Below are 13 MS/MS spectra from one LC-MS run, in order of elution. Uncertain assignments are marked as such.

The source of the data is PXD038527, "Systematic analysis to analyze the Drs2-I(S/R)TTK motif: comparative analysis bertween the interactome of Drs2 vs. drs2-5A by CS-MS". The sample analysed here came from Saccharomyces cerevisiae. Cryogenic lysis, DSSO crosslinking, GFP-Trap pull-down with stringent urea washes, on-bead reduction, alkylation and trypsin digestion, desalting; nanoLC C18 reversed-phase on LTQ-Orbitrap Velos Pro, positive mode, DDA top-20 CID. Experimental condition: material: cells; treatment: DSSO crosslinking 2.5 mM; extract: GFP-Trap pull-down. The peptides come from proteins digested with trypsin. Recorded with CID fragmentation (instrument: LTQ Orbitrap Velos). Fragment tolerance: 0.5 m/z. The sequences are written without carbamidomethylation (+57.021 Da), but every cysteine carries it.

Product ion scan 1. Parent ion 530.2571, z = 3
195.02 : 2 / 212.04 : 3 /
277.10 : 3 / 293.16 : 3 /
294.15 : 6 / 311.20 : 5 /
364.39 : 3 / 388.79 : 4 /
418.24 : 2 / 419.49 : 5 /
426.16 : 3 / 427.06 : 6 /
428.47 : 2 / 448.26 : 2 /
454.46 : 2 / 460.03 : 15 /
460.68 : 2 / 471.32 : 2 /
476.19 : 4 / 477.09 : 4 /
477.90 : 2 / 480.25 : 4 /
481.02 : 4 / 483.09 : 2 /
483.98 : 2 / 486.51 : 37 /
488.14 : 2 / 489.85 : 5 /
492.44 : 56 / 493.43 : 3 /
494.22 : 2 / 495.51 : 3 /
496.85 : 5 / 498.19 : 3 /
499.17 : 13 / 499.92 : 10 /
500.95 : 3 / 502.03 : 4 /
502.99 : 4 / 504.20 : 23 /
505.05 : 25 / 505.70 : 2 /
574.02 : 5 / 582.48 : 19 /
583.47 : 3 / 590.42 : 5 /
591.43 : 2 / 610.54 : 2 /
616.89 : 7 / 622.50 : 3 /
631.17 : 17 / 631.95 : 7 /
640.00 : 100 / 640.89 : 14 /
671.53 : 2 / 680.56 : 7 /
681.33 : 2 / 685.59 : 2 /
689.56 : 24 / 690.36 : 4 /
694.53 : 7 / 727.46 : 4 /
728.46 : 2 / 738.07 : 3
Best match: NPVN(deam)GNHQHNSLTR
Confidence: 95%
Chemical formula: C64H101N25O23
Neutral mass: 1587.749 Da
Peaks accounted for:
- y4, 476.19
- y5, 590.42
- y6, 727.46
- y10²⁺, 582.48
- y11²⁺, 640.00
- y12²⁺, 689.56
- y12³⁺, 460.03
- y13³⁺, 492.44
- b2, 212.04
- b3, 311.20
- b4, 426.16
- y13-H2O³⁺, 486.51
- y11-H2O²⁺ or y11-NH3²⁺, 631.17
- y5+i, 591.43
- y6+i, 728.46

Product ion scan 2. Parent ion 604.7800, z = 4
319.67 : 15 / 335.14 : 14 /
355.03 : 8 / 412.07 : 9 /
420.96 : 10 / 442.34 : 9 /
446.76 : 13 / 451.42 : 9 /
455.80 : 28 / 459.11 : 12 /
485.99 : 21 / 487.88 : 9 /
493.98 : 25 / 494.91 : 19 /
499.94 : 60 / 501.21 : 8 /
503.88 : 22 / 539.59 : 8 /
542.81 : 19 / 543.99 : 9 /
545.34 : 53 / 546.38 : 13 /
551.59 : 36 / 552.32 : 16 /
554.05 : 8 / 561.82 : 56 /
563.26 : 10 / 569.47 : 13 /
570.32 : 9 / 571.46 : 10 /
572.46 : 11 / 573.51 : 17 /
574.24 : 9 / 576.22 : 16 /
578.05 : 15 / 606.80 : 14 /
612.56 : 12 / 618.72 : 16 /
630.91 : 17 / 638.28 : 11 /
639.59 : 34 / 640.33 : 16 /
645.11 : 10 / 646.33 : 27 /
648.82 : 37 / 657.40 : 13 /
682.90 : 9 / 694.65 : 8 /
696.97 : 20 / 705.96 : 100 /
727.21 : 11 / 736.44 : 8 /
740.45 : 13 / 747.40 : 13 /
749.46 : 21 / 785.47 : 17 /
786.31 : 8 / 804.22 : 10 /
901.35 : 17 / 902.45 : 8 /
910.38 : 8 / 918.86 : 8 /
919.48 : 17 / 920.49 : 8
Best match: RAEGSHANSPDSSNSN(deam)GTTPISTK
Confidence: 95%
Chemical formula: C95H154N32O42
Neutral mass: 2415.091 Da
Peaks accounted for:
- y3, 335.14
- y5, 545.34
- y6, 646.33
- y7, 747.40
- y9, 919.48
- y19³⁺, 639.59
- b5, 501.21
- b6, 638.28
- b6²⁺, 319.67
- b9, 910.38
- b9²⁺, 455.80
- b11²⁺, 561.82
- b13²⁺, 648.82
- b15²⁺, 749.46
- b15³⁺, 499.94
- y5+i, 546.38
- y9+i, 920.49

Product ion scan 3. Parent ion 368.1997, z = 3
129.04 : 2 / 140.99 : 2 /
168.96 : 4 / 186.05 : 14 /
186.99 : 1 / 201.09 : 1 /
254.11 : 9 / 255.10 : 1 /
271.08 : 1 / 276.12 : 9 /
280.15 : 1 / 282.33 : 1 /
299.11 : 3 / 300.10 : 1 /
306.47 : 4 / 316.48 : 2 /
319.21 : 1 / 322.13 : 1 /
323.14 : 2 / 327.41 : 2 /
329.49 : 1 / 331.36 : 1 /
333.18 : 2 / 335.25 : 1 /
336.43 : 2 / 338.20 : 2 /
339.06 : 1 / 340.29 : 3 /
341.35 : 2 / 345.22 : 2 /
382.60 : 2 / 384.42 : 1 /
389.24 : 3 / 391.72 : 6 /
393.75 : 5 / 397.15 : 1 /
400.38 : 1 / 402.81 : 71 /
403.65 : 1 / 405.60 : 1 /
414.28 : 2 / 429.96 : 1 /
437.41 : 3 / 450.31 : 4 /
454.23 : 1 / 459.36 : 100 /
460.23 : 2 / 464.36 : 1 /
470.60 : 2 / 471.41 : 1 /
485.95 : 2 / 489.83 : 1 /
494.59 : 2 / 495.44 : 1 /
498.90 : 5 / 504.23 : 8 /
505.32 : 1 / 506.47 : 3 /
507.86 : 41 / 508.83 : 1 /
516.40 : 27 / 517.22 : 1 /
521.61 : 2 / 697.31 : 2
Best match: ANIN(deam)GKDITR
Confidence: 98%
Chemical formula: C45H79N15O17
Neutral mass: 1101.577 Da
Peaks accounted for:
- y2, 276.12
- y3, 389.24
- y4, 504.23
- y7²⁺, 402.81
- y8²⁺, 459.36
- y9²⁺, 516.40
- b2, 186.05
- b3, 299.11
- y7-H2O²⁺, 393.75
- y8-H2O²⁺, 450.31
- b2-NH3, 168.96
- b7-NH3, 697.31
- y4+i, 505.32

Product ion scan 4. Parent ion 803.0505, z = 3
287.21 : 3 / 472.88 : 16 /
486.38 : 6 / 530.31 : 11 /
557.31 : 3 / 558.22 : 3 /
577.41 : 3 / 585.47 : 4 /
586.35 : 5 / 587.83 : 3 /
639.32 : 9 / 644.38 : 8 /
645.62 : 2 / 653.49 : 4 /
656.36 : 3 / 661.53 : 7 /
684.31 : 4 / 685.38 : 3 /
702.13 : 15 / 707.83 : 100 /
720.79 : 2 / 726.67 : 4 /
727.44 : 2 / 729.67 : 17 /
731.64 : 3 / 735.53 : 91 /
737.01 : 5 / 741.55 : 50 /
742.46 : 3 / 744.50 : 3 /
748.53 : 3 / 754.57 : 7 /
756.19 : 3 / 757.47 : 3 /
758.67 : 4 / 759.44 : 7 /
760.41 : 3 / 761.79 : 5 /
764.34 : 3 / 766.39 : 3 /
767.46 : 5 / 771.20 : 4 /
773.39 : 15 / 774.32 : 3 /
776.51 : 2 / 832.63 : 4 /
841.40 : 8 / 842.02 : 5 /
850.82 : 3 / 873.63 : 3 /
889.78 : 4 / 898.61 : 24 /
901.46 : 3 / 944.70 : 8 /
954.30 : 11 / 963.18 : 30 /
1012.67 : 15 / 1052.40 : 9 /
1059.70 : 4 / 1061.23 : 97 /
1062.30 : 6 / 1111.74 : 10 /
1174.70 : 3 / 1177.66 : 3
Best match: ANTPVENSSSVFDN(deam)GKDSAPLTR
Confidence: 98%
Chemical formula: C100H159N29O40
Neutral mass: 2406.130 Da
Peaks accounted for:
- y4, 486.38
- y5, 557.31
- y6, 644.38
- y7, 759.44
- y9, 944.70
- y9²⁺, 472.88
- y10, 1059.70
- y10²⁺, 530.31
- y11, 1174.70
- y11²⁺, 587.83
- y12²⁺, 661.53
- y14²⁺, 754.57
- y17²⁺, 898.61
- y18²⁺, 963.18
- y19²⁺, 1012.67
- y20²⁺, 1061.23
- y20³⁺, 707.83
- y21²⁺, 1111.74
- y21³⁺, 741.55
- b3, 287.21
- y21-H2O³⁺, 735.53
- y18-H2O²⁺ or y18-NH3²⁺, 954.30
- y20-H2O²⁺ or y20-NH3²⁺, 1052.40
- y7+i, 760.41

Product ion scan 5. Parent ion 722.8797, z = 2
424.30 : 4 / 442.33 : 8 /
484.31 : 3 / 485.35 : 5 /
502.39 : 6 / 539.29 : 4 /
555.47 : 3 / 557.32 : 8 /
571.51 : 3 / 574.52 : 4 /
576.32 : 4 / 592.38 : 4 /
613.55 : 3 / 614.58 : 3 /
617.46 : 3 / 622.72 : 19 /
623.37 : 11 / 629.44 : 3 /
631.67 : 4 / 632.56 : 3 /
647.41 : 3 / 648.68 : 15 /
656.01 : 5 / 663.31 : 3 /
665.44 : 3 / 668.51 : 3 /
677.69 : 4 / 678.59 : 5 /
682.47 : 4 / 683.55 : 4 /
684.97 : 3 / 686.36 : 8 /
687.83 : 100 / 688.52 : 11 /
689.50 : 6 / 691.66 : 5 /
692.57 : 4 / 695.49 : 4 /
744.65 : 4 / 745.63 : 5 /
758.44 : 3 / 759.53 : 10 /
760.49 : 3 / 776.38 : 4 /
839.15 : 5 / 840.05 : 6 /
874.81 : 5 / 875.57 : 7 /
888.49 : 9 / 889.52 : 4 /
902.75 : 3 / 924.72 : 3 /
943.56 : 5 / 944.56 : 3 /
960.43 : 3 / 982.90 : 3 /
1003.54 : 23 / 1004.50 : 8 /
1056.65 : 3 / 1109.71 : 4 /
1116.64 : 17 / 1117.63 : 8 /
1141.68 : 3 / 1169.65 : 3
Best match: AEKLDEAAN(deam)LIEK
Confidence: 99%
Chemical formula: C62H105N15O24
Neutral mass: 1443.745 Da
Peaks accounted for:
- y4, 502.39
- y5, 617.46
- y6, 688.52
- y7, 759.53
- y8, 888.49
- y9, 1003.54
- y10, 1116.64
- y11²⁺, 622.72
- y12²⁺, 687.83
- b4, 442.33
- b5, 557.32
- b6, 686.36
- b9, 943.56
- b10, 1056.65
- b11, 1169.65
- y4-NH3, 485.35
- b4-H2O, 424.30
- b5-H2O, 539.29
- a11, 1141.68
- y6+i, 689.50
- y7+i, 760.49
- y8+i, 889.52
- b9+i, 944.56
- y9+i, 1004.50
- y10+i, 1117.63

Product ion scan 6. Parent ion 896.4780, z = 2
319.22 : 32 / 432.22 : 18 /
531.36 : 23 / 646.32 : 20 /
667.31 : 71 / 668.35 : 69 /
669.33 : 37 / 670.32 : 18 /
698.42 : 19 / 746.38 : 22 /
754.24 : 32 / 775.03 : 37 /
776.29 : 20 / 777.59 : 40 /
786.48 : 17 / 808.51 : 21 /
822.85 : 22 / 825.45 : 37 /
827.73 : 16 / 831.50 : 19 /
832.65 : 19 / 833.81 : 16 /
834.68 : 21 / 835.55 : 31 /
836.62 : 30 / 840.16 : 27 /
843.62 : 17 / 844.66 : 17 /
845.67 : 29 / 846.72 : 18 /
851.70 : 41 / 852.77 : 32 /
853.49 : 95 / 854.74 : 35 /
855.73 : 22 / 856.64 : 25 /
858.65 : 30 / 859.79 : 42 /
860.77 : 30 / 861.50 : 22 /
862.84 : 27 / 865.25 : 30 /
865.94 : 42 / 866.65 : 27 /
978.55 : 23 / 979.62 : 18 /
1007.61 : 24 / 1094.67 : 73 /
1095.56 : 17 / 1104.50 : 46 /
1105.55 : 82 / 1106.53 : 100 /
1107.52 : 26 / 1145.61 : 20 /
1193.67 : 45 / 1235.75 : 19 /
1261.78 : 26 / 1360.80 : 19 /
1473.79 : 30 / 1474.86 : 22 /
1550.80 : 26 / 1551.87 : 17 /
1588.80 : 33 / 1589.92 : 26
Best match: LKNNEVSTEFVVIN(deam)GK
Confidence: 95%
Chemical formula: C79H130N20O27
Neutral mass: 1790.941 Da
Peaks accounted for:
- y3, 319.22
- y4, 432.22
- y5, 531.36
- y7, 777.59
- y9, 1007.61
- y10, 1094.67
- y11, 1193.67
- y14, 1550.80
- y15²⁺, 840.16
- b6, 698.42
- b11, 1261.78
- b12, 1360.80
- b13, 1473.79
- b14, 1588.80
- b10-NH3, 1145.61
- y10+i, 1095.56
- b13+i, 1474.86
- y14+i, 1551.87
- b14+i, 1589.92

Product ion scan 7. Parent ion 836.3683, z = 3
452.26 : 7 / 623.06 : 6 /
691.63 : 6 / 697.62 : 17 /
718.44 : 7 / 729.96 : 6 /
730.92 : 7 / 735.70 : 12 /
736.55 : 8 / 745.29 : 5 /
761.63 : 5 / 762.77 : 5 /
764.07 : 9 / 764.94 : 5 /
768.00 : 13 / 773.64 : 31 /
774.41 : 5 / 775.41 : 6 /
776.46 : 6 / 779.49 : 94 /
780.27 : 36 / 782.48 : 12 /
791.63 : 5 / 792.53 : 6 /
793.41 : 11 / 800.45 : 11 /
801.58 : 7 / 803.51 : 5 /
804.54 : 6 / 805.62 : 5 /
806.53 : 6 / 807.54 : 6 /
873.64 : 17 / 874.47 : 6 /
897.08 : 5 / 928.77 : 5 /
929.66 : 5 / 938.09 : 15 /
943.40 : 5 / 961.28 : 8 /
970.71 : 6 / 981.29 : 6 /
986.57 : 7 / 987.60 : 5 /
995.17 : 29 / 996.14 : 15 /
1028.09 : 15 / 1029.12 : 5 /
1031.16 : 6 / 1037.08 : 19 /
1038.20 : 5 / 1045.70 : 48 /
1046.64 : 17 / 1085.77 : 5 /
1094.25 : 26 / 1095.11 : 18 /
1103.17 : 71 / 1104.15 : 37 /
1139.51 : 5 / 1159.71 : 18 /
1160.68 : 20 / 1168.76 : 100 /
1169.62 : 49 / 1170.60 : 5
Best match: AVMDTNENEEEKMFRDDTFGK as its M+1 isotope
Confidence: 90%
Chemical formula: C104H160N28O40S2
Neutral mass: 2506.083 Da (M+1 peak)
Peaks accounted for:
- y4, 452.26
- y14²⁺, 873.64
- y15²⁺, 938.09
- y16²⁺, 995.17
- y17²⁺, 1045.70
- y17³⁺, 697.62
- y18²⁺, 1103.17
- y18³⁺, 735.70
- y19²⁺, 1168.76
- y19³⁺, 779.49
- b17²⁺, 1028.09
- y19-H2O²⁺, 1159.71

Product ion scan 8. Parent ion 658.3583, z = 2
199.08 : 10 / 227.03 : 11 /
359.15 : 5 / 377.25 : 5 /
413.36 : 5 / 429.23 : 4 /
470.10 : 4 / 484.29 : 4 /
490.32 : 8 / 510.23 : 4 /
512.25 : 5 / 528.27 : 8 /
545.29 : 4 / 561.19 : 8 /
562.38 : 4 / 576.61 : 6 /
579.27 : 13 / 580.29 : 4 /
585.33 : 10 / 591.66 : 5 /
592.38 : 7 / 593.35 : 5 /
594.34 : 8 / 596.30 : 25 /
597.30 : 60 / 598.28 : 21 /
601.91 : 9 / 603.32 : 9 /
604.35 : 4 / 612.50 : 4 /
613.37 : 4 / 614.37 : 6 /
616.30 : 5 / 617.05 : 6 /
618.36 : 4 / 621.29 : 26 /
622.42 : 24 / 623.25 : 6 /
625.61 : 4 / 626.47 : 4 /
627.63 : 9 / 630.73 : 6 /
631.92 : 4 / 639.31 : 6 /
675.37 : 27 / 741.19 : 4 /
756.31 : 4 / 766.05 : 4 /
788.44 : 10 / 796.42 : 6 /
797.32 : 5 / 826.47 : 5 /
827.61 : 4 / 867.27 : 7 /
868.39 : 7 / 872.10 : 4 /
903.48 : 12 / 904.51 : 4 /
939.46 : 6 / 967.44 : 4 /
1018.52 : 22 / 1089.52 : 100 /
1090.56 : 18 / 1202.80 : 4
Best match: ILAN(deam)DINALETK
Confidence: 99%
Chemical formula: C57H98N14O21
Neutral mass: 1314.702 Da
Peaks accounted for:
- y3, 377.25
- y4, 490.32
- y5, 561.19
- y6, 675.37
- y7, 788.44
- y8, 903.48
- y9, 1018.52
- y10, 1089.52
- y10²⁺, 545.29
- y11²⁺, 601.91
- b2, 227.03
- b4, 413.36
- b5, 528.27
- b8, 826.47
- b9, 939.46
- y3-H2O, 359.15
- b5-H2O, 510.23
- a2, 199.08
- a6, 613.37
- y5+i, 562.38
- y8+i, 904.51
- y10+i, 1090.56

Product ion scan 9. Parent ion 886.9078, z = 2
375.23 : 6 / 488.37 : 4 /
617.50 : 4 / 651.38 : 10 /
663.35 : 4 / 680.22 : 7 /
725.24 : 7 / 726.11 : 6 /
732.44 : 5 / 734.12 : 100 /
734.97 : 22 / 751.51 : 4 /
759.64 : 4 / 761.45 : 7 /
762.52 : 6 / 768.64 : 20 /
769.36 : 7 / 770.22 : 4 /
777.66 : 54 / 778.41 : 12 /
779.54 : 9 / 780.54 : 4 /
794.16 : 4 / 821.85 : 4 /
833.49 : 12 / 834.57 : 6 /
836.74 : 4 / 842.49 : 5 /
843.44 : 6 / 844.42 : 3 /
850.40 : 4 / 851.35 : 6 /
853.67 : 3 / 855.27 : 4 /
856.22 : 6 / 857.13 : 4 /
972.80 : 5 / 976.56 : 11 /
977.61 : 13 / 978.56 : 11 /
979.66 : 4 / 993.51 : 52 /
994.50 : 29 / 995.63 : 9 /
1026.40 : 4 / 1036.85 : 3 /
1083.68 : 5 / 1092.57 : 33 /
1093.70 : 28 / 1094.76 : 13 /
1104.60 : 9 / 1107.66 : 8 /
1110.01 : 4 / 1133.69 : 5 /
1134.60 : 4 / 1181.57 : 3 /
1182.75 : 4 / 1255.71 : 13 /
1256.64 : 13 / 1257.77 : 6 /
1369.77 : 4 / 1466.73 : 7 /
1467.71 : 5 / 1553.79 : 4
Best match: FASPNYVCTDEDILK as its M+1 isotope
Confidence: 70%
Other contenders: FASPN(deam)YVCTDEDILK (prob. 10%)
Neutral mass: 1771.801 Da (M+1 peak)
Peaks accounted for under the best match:
- y4, 488.37
- y5, 617.50
- y6, 732.44
- y7, 833.49
- y8, 993.51
- y9, 1092.57
- y10, 1255.71
- y11, 1369.77
- y12, 1466.73
- y12²⁺, 734.12
- y13, 1553.79
- y13²⁺, 777.66
- b6, 680.22
- y8-NH3, 976.56
- y13-H2O²⁺, 768.64
- b6-NH3, 663.35
- b7-H2O, 761.45
- a4, 375.23
- a7, 751.51
- a11, 1256.64
- y7+i, 834.57
- y8+i, 994.50
- y9+i, 1093.70
- y12+i, 1467.71

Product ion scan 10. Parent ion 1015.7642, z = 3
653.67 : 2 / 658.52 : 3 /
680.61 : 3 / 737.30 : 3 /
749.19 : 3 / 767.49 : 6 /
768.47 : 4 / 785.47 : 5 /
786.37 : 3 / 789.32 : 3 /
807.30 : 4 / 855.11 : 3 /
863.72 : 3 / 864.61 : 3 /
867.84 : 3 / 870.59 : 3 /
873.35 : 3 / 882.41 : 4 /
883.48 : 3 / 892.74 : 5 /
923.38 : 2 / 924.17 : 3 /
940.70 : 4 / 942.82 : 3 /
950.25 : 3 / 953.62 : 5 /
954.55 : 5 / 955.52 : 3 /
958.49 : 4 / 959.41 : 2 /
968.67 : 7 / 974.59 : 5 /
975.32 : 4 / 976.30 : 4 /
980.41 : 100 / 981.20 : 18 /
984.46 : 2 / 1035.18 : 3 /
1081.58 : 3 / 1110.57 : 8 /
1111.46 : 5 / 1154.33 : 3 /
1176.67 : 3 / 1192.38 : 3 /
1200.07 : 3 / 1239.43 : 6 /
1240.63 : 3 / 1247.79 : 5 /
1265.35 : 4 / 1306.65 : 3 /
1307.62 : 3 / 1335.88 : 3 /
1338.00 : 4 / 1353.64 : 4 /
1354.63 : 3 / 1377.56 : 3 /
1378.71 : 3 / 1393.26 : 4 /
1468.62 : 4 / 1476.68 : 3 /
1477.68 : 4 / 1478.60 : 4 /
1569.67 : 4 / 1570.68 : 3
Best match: GPESFEMNHYNAVTNN(deam)ELDDNYLDSR
Confidence: 40%
Other contenders: GPESFEMNHYNAVTN(deam)NELDDNYLDSR (prob. 40%); GPESFEMNHYNAVTNNELDDN(deam)YLDSR (prob. 15%)
Neutral mass: 3044.271 Da
Peaks accounted for under the best match:
- y6, 767.49
- y7, 882.41
- y9, 1110.57
- y12, 1468.62
- y13, 1569.67
- y13²⁺, 785.47
- y15²⁺, 870.59
- y20²⁺, 1200.07
- b10, 1192.38
- b11, 1306.65
- b12, 1377.56
- b13, 1476.68
- y8-NH3, 980.41
- y9+i, 1111.46
- b11+i, 1307.62
- b12+i, 1378.71
- b13+i, 1477.68
- y13+i, 1570.68

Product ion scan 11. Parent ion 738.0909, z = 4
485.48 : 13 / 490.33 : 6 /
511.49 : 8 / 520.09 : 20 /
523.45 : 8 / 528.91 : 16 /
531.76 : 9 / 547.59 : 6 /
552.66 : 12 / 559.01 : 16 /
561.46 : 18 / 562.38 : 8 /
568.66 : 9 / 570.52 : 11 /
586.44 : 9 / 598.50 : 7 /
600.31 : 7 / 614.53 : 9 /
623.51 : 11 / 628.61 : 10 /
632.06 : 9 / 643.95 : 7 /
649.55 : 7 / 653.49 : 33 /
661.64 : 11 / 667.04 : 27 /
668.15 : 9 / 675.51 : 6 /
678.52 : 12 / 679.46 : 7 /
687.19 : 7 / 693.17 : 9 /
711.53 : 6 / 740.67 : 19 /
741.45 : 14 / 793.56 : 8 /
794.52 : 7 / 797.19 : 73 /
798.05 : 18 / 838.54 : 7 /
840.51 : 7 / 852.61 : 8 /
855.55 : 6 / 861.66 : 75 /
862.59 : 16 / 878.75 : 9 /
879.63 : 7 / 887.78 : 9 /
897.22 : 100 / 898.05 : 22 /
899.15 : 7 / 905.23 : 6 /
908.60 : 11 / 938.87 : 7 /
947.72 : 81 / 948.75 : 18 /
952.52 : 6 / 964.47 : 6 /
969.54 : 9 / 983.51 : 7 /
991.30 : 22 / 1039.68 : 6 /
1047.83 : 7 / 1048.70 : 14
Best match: AN(-nh3)SDKELNNSTAEIFSEAHDDFVEKR
Confidence: 50%
Other contenders: ANSDKELN(-nh3)NSTAEIFSEAHDDFVEKR (prob. 10%); ANSDKELNN(-nh3)STAEIFSEAHDDFVEKR (prob. 5%)
Neutral mass: 2948.334 Da
Peaks accounted for under the best match:
- y5, 678.52
- y6, 793.56
- y7, 908.60
- y8²⁺, 523.45
- y9²⁺, 559.01
- y10²⁺, 623.51
- y11²⁺, 667.04
- y12²⁺, 740.67
- y13²⁺, 797.19
- y14²⁺, 861.66
- y15²⁺, 897.22
- y16²⁺, 947.72
- y17²⁺, 991.30
- b8, 855.55
- b9, 969.54
- b9²⁺, 485.48
- b10²⁺, 528.91
- b8-NH3, 838.54
- b9-NH3, 952.52

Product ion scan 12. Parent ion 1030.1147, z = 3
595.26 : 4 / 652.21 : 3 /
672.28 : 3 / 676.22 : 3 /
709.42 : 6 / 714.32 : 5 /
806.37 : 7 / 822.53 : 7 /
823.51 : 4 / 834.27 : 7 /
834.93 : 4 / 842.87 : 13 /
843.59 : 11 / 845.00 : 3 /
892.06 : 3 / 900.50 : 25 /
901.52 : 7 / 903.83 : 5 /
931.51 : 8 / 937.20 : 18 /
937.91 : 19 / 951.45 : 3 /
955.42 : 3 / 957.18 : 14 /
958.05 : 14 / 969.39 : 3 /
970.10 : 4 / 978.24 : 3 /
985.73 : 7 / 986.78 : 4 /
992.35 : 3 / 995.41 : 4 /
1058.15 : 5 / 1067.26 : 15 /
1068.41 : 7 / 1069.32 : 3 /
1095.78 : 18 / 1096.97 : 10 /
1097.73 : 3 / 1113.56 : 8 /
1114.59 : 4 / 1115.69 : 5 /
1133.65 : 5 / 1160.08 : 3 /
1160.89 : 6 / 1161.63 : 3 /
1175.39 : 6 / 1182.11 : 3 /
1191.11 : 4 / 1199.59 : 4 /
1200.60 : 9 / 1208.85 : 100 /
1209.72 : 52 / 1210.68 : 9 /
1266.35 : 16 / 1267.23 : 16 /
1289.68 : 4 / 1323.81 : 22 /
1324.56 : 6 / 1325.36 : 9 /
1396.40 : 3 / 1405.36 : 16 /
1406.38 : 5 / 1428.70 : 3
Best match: DYYDDPEGGYIDQRGDDYQINSYLGR as its M+1 isotope
Confidence: 99%
Chemical formula: C134H187N35O50
Neutral mass: 3087.322 Da (M+1 peak)
Peaks accounted for:
- y5, 595.26
- y6, 709.42
- y7, 822.53
- y9, 1113.56
- y14²⁺, 842.87
- y15²⁺, 900.50
- y16²⁺, 957.18
- y18²⁺, 1067.26
- y19²⁺, 1095.78
- y20²⁺, 1160.08
- y21²⁺, 1208.85
- y22²⁺, 1266.35
- y23²⁺, 1323.81
- y24²⁺, 1405.36
- b8, 955.42
- b10, 1175.39
- b19²⁺, 1133.65
- b24²⁺, 1428.70
- y24³⁺ or b8-H2O, 937.20
- y7+i, 823.51
- y9+i, 1114.59

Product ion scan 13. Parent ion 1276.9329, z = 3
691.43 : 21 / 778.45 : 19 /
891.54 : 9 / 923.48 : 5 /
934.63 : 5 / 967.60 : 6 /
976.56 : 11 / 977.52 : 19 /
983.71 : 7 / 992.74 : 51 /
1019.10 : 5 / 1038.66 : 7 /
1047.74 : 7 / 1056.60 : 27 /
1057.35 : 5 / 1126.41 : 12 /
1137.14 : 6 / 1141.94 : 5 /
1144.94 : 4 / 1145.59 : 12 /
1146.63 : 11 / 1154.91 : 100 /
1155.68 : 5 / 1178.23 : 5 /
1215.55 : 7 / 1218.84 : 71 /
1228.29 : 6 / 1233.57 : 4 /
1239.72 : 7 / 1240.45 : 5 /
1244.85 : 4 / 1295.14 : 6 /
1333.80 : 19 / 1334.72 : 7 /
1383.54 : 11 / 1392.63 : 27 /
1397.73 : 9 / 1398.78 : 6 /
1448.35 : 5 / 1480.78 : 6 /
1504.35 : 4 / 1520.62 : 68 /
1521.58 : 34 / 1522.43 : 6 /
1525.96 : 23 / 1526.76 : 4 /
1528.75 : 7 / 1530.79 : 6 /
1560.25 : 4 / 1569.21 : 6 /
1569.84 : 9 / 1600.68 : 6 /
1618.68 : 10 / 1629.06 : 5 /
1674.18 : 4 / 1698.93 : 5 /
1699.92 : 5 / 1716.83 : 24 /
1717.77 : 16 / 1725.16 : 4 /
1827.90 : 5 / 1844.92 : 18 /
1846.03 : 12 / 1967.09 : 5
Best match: QNSSPFDASEVTEQPVQPTSAVMGTGGSFLSPQYQR as its M+1 isotope
Confidence: 90%
Chemical formula: C164H251N45O59S
Neutral mass: 3827.777 Da (M+1 peak)
Peaks accounted for:
- y5, 691.43
- y6, 778.45
- y7, 891.54
- y8, 1038.66
- y11, 1239.72
- y13, 1397.73
- y14, 1528.75
- y16, 1698.93
- y19²⁺, 992.74
- y22²⁺, 1154.91
- y23²⁺, 1218.84
- y25²⁺, 1333.80
- y26²⁺, 1383.54
- b13, 1392.63
- b14, 1520.62
- b16, 1716.83
- b17, 1844.92
- b24²⁺, 1244.85
- b25²⁺, 1295.14
- b30²⁺, 1525.96
- b31²⁺, 1569.21
- y19-H2O²⁺, 983.71
- y20-H2O²⁺, 1047.74
- b15-NH3, 1600.68
- b31-H2O²⁺, 1560.25
- y20²⁺ or b20-H2O²⁺, 1056.60
- y22-H2O²⁺ or b11-NH3, 1145.59
- y13+i, 1398.78
- b14+i, 1521.58
- y16+i, 1699.92
- b16+i, 1717.77
- b17+i, 1846.03